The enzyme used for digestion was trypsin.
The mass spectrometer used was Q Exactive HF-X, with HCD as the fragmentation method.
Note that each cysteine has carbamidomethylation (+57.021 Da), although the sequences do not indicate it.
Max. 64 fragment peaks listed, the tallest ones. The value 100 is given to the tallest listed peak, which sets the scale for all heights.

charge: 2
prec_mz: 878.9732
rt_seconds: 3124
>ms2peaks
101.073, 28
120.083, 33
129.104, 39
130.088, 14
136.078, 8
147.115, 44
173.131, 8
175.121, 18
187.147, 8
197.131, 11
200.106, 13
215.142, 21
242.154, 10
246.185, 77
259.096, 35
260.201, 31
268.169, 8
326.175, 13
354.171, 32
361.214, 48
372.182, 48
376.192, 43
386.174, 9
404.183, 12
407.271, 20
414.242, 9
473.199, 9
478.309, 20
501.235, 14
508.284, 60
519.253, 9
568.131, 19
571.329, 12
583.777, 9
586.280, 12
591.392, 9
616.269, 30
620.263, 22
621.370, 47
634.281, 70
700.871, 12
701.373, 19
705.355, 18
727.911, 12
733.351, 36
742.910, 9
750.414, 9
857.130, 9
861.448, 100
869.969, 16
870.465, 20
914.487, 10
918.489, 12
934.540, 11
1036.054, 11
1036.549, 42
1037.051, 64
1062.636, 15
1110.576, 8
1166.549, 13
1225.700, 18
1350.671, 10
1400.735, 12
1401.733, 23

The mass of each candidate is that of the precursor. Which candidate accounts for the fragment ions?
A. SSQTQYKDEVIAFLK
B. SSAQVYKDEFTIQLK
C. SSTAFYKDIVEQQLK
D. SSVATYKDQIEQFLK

A
The b and y ions that match come to 13 for A, 2 for B, 2 for C and 4 for D.

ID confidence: 0.99
What each peak is: 147.115: y1, 260.201: y2, 407.271: y3, 478.309: y4, 591.392: y5, 934.540: y8, 1062.636: y9, 1225.700: y10, 727.911: y12++, 404.183: b4, 1166.549: b10, 583.777: b10++, 1350.671: b12, 129.104: y1-H2O, 130.088: y1-NH3, 386.174: b4-H2O, 869.969: precursor-H2O++, 870.465: precursor-NH3++, 101.073: Imm-Q, 120.083: Imm-F, 136.078: Imm-Y